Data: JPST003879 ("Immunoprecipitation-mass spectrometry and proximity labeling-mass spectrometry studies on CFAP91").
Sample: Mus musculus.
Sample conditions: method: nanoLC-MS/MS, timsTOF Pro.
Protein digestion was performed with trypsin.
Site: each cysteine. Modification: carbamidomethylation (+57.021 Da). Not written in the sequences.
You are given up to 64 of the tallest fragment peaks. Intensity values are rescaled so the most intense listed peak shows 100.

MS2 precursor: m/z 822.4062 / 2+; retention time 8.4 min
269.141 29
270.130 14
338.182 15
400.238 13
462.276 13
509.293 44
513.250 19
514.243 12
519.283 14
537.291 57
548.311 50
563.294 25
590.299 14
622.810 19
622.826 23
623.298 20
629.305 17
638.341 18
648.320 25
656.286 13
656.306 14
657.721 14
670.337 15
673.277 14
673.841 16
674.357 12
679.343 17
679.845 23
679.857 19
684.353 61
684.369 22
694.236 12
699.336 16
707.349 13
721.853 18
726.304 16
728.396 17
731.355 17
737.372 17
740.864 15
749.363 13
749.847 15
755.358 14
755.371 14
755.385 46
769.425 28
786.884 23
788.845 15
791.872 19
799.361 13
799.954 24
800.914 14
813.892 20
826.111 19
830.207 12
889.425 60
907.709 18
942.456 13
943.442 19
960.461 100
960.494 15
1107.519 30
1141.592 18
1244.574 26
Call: ASQLHFAPEDSLNSK - 99%
Calculated monoisotopic mass: 1642.7951 Da; Explained intensity: 40%; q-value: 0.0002; From protein: Centrosomal protein of 72 kDa (Cep72, Q9D3R3); Measured neutral mass: 1642.798 Da
What each peak is: y5 at 548.311 | y11++ at 622.810 | int. PEDSLN at 656.286 | y12-H2O++ at 670.337 | y12++ at 679.343 | y12++ 13C at 679.845 | b6 at 684.353 | b7-H2O at 737.372 | b14++ at 749.363 | b7 at 755.385 | y14++ at 786.884 | p-NH3++ at 813.892 | y8 at 889.425 | y9-H2O at 942.456 | y9-NH3 at 943.442 | y9 at 960.461 | y10 at 1107.519 | y11 at 1244.574